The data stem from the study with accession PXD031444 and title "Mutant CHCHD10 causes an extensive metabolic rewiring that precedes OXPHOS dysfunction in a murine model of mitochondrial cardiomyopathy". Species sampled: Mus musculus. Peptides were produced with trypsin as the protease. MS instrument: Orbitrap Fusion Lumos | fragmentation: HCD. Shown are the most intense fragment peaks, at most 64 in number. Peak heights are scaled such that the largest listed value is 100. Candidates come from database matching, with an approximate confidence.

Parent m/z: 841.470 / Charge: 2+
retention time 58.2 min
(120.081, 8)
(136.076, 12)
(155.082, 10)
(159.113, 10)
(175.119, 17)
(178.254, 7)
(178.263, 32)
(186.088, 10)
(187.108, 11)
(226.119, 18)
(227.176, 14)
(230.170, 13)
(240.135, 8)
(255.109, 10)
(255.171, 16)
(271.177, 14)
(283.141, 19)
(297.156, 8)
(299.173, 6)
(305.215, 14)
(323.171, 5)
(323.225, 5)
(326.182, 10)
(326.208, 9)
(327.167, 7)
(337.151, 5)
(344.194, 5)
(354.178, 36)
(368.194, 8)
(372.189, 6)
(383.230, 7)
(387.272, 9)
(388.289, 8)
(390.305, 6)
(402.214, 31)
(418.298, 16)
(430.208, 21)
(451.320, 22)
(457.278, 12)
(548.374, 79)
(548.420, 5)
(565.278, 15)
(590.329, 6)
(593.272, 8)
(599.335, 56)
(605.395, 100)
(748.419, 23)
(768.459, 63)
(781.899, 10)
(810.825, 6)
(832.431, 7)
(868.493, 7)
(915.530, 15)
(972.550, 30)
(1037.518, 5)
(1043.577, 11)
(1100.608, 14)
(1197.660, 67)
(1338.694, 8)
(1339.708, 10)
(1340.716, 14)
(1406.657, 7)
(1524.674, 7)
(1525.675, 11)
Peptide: SVAGGLPGAGFYGPK[TMTpro]
Estimated probability: 99%
Mods: a TMTpro tag on K15
Calculated monoisotopic mass: 1680.9160 Da
Share of listed intensity explained: 64%
Cleavages seen: 11 of 14
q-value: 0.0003
Protein match: Ryanodine receptor 2 (Ryr2, E9Q401)
Location: 1317-1331
Organism: Mus musculus
Measured neutral mass: 1680.925 Da
Stretches of unproven order: S1-V2, A3-G5
Peak labels: y3 = 605.395, y2 = 548.374, y9 = 1197.660, y4 = 768.459, y9^2 = 599.335, b5-H2O = 354.178, y6 = 972.550, y13^2 = 748.419, y1 = 451.320, int(PGAGF) = 430.208, int(PGAG) = 283.141, int(PGA) = 226.119, y5 = 915.530, y8 = 1100.608, cleaved tag = 305.215, Y immonium = 136.076, b2 = 187.108, y7 = 1043.577, int(AGG) = 186.088, int(PG) = 155.082, a2 = 159.113, b3-H2O = 240.135, int(PGAGFY) = 593.272, F immonium = 120.081, b4-H2O = 297.156, int(AGGL) = 299.173, b5 = 372.189, a5 = 344.194